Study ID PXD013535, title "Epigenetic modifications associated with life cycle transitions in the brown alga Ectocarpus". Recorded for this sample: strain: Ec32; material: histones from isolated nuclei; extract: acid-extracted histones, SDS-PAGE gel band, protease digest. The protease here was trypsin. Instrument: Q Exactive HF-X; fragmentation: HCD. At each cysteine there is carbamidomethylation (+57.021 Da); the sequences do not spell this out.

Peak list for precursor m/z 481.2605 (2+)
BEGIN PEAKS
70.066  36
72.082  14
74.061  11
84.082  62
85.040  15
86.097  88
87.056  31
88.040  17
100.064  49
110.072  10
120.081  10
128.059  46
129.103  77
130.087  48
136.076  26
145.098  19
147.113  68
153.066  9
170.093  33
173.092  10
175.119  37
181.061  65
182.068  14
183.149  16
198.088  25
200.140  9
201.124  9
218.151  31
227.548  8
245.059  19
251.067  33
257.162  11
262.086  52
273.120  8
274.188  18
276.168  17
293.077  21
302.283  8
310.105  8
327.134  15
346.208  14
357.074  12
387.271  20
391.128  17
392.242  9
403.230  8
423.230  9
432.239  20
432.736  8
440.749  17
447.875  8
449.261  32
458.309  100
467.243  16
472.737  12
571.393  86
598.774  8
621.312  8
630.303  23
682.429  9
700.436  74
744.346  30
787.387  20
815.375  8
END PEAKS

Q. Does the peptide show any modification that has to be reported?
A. Yes, it is modified: oxidation on M2.

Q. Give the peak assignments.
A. {"y1": 175.119, "y2": 274.188, "y3": 387.271, "y4": 458.309, "y5": 571.393, "y6": 700.436, "b2": 262.086, "b3": 391.128, "y2-NH3": 257.162, "y6-H2O": 682.429, "b2-CH4SO": 198.088, "b2-NH3": 245.059, "a1": 87.056, "parent-CH4SO++": 449.261, "V immonium": 72.082, "L/I immonium": 86.097}

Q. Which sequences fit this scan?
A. NM[+15.9949]EIAIVR 0.99